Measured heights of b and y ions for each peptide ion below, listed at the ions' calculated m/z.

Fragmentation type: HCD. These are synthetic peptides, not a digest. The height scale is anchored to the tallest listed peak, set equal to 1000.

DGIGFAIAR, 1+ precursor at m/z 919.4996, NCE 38
173.056 [16] <b2>
175.119 [523] <y1>
246.156 [109] <y2>
286.140 [134] <b3>
343.161 [220] <b4>
359.240 [72] <y3>
430.277 [61] <y4>
490.230 [86] <b5>
561.267 [147] <b6>
634.367 [42] <y6>
674.351 [23] <b7>
747.451 [29] <y7>
804.473 [1000] <y8>

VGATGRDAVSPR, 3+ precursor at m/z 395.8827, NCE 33
157.097 [54] <b2>
175.119 [35] <y1>
228.134 [5] <b3>
272.172 [34] <y2>
359.204 [24] <y3>
429.233 [34] <y8(2+)>
457.738 [6] <b10(2+)>
458.272 [12] <y4>
479.757 [96] <y9(2+)>
506.265 [15] <b11(2+)>
515.275 [232] <y10(2+)>
529.309 [35] <y5>
543.786 [1000] <y11(2+)>
644.336 [22] <y6>
728.369 [15] <b8>

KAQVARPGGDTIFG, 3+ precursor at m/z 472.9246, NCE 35
200.139 [83] <b2>
223.108 [1000] <y2>
327.706 [8] <b6(2+)>
328.198 [42] <b3>
404.743 [3] <b8(2+)>
427.266 [34] <b4>
433.254 [8] <b9(2+)>
490.767 [491] <b10(2+)>
498.303 [14] <b5>
541.291 [880] <b11(2+)>
597.833 [262] <b12(2+)>
654.405 [41] <b6>
671.367 [6] <b13(2+)>
980.527 [55] <b10>
1081.575 [139] <b11>
1194.659 [5] <b12>

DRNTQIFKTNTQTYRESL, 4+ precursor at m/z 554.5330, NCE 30
132.102 [408] <y1>
219.134 [79] <y2>
244.117 [31] <b4(2+)>
272.135 [35] <b2>
308.146 [201] <b5(2+)>
334.174 [21] <y5(2+)>
364.688 [30] <b6(2+)>
384.698 [42] <y6(2+)>
386.178 [100] <b3>
440.562 [60] <b11(3+)>
487.226 [196] <b4>
499.251 [22] <y8(2+)>
502.270 [35] <b8(2+)>
516.930 [30] <b13(3+)>
534.282 [20] <y13(3+)>
552.793 [73] <b9(2+)>
609.815 [272] <b10(2+)>
615.284 [672] <b5>
660.339 [211] <b11(2+)>
666.333 [66] <b16(3+)>
667.341 [562] <y5>
670.844 [55] <y11(2+)>
695.343 [139] <b17(3+)>
724.368 [63] <b12(2+)>
728.369 [255] <b6>
744.378 [186] <y12(2+)>
768.389 [1000] <y6>
774.892 [35] <b13(2+)>
800.920 [77] <y13(2+)>
875.437 [172] <b7>
896.447 [96] <y7>
1003.532 [29] <b8>
1212.585 [45] <y10>

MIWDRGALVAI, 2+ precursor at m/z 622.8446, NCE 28
132.102 [273] <y1>
203.139 [631] <y2>
245.132 [134] <b2>
302.207 [47] <y3>
415.292 [8] <y4>
415.703 [90] <b7(2+)>
431.211 [9] <b3>
472.245 [177] <b8(2+)>
521.779 [93] <b9(2+)>
557.297 [23] <b10(2+)>
702.339 [31] <b5>
759.361 [10] <b6>
814.478 [59] <y8>
830.398 [297] <b7>
943.482 [1000] <b8>
1000.557 [496] <y9>
1042.550 [981] <b9>
1113.587 [370] <b10>

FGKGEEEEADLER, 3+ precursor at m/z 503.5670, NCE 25
175.119 [95] <y1>
205.097 [34] <b2>
209.126 [21] <y3(2+)>
260.132 [8] <b5(2+)>
266.640 [42] <y4(2+)>
302.158 [116] <y5(2+)>
304.162 [227] <y2>
324.653 [97] <b6(2+)>
333.192 [43] <b3>
366.680 [24] <y6(2+)>
389.174 [277] <b7(2+)>
390.214 [11] <b4>
417.246 [392] <y3>
431.201 [29] <y7(2+)>
453.696 [452] <b8(2+)>
489.214 [102] <b9(2+)>
495.722 [4] <y8(2+)>
519.256 [110] <b5>
532.273 [936] <y4>
546.728 [101] <b10(2+)>
603.310 [1000] <y5>
648.299 [271] <b6>
652.802 [38] <y11(2+)>
667.791 [5] <b12(2+)>
681.313 [228] <y12(2+)>
732.352 [395] <y6>
777.341 [351] <b7>
861.395 [55] <y7>
906.384 [194] <b8>
977.421 [19] <b9>
990.437 [5] <y8>
1092.448 [29] <b10>
1176.501 [8] <y10>

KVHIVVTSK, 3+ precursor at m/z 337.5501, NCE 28
147.113 [587] <y1>
234.145 [787] <y2>
335.193 [1000] <y3>
365.230 [585] <b3>
392.240 [303] <y7(2+)>
434.261 [851] <y4>
478.314 [357] <b4>
533.329 [418] <y5>
646.413 [199] <y6>

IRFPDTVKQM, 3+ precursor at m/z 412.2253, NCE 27
150.058 [297] <y1>
209.134 [33] <b3(2+)>
253.144 [26] <y4(2+)>
257.660 [23] <b4(2+)>
270.192 [409] <b2>
278.117 [243] <y2>
303.668 [31] <y5(2+)>
315.174 [223] <b5(2+)>
365.698 [153] <b6(2+)>
406.212 [860] <y3>
409.707 [45] <y7(2+)>
417.261 [1000] <b3>
479.279 [31] <b8(2+)>
505.280 [310] <y4>
543.309 [397] <b9(2+)>
561.292 [109] <y9(2+)>
606.328 [254] <y5>
629.341 [967] <b5>
721.355 [76] <y6>
730.388 [385] <b6>
829.457 [175] <b7>
957.552 [178] <b8>

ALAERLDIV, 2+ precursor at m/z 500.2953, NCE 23
118.086 [210] <y1>
185.128 [368] <b2>
231.170 [104] <y2>
256.166 [47] <b3>
346.197 [8] <y3>
385.208 [149] <b4>
385.214 [149] <b7(2+)>
408.235 [27] <y7(2+)>
441.756 [114] <b8(2+)>
459.281 [7] <y4>
464.777 [52] <y8(2+)>
541.309 [28] <b5>
615.382 [43] <y5>
654.393 [46] <b6>
744.425 [146] <y6>
769.420 [572] <b7>
815.462 [1000] <y7>
882.504 [427] <b8>
928.546 [24] <y8>

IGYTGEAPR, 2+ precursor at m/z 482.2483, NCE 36
171.113 [116] <b2>
175.119 [76] <y1>
272.172 [127] <y2>
334.176 [27] <b3>
343.209 [311] <y3>
435.224 [9] <b4>
472.251 [71] <y4>
529.273 [676] <y5>
630.321 [744] <y6>
793.384 [264] <y7>
850.405 [1000] <y8>

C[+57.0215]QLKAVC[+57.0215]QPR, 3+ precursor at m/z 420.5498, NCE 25
136.589 [26] <y2(2+)>
175.119 [77] <y1>
265.641 [13] <b4(2+)>
272.172 [494] <y2>
280.634 [177] <y4(2+)>
289.096 [304] <b2>
301.160 [52] <b5(2+)>
330.168 [62] <y5(2+)>
350.694 [63] <b6(2+)>
365.687 [14] <y6(2+)>
400.230 [352] <y3>
402.181 [86] <b3>
429.734 [319] <y7(2+)>
430.710 [53] <b7(2+)>
486.276 [718] <y8(2+)>
494.739 [13] <b8(2+)>
530.276 [64] <b4>
550.306 [103] <y9(2+)>
560.261 [1000] <y4>
601.313 [198] <b5>
659.329 [199] <y5>
700.381 [92] <b6>
730.366 [332] <y6>
858.461 [23] <y7>
860.412 [23] <b7>

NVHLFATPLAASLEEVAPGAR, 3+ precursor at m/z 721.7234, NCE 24
175.119 [38] <y1>
200.619 [10] <y4(2+)>
214.119 [9] <b2>
236.137 [6] <y5(2+)>
246.156 [7] <y2>
303.178 [31] <y3>
350.193 [5] <y7(2+)>
351.178 [32] <b3>
392.211 [8] <b7(2+)>
400.230 [1000] <y4>
414.714 [17] <y8(2+)>
440.737 [107] <b8(2+)>
464.262 [40] <b4>
471.267 [799] <y5>
497.279 [198] <b9(2+)>
514.772 [19] <y10(2+)>
532.798 [480] <b10(2+)>
550.291 [13] <y11(2+)>
568.317 [301] <b11(2+)>
570.336 [459] <y6>
585.809 [11] <y12(2+)>
611.330 [42] <b5>
611.833 [240] <b12(2+)>
668.375 [38] <b13(2+)>
682.367 [126] <b6>
690.878 [34] <y14(2+)>
699.378 [539] <y7>
732.896 [197] <b14(2+)>
741.402 [6] <y15(2+)>
783.415 [256] <b7>
797.417 [227] <b15(2+)>
828.421 [816] <y8>
846.951 [112] <b16(2+)>
882.470 [45] <b17(2+)>
941.505 [168] <y9>
975.526 [7] <y19(2+)>
993.552 [128] <b9>
1028.537 [175] <y10>
1064.589 [120] <b10>
1099.574 [80] <y11>
1135.626 [137] <b11>
1170.611 [44] <y12>
1222.658 [75] <b12>
1335.742 [23] <b13>
1464.785 [9] <b14>

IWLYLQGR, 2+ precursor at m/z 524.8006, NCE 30
175.119 [15] <y1>
232.140 [25] <y2>
300.171 [382] <b2>
360.199 [57] <y3>
375.219 [3] <y6(2+)>
413.255 [43] <b3>
468.259 [20] <y7(2+)>
473.283 [144] <y4>
576.318 [6] <b4>
636.346 [462] <y5>
689.402 [3] <b5>
749.430 [1000] <y6>
935.510 [182] <y7>